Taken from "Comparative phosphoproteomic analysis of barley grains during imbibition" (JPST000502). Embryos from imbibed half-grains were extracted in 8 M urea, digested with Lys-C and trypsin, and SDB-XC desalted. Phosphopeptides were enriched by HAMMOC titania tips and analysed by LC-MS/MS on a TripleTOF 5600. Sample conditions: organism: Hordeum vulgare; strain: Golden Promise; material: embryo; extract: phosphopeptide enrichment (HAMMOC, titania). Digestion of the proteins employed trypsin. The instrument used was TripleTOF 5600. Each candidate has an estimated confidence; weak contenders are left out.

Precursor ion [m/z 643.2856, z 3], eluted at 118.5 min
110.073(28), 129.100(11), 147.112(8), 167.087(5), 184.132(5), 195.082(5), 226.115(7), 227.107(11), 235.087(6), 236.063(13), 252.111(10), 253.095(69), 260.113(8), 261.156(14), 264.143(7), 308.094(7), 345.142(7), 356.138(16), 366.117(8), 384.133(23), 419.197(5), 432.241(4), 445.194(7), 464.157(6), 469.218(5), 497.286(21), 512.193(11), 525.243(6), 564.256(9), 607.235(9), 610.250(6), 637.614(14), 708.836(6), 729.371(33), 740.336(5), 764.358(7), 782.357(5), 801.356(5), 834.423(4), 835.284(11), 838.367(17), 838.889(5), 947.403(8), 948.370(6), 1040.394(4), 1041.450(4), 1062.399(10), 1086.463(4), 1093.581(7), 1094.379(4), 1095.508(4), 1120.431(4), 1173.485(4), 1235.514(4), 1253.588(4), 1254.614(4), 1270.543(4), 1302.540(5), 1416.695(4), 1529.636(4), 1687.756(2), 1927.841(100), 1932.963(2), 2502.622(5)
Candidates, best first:
1) DHMQYC[Carbamidomethyl]INHPEEINK - firm
Mods: carbamidomethylation on C6 | Precursor error: -0.2 ppm | Share of listed intensity explained: 61% | Precursor neutral mass: 1926.835 Da
Labelled peaks: 110.07 -> imm(H) | 147.11 -> y1 | 235.09 -> b2-H2O | 252.11 -> internal NH | 253.10 -> b2 | 261.16 -> y2 | 356.14 -> a3 | 366.12 -> b3-H2O | 384.13 -> b3 | 512.19 -> b4 | 637.61 -> p-NH3+++ | 708.84 -> y11++ | 729.37 -> y6 | 764.36 -> y12-NH3++ | 835.28 -> b6 | 838.37 -> y13++ | 948.37 -> b7 | 1062.40 -> b8 | 1093.58 -> y9 | 1253.59 -> y10 | 1927.84 -> p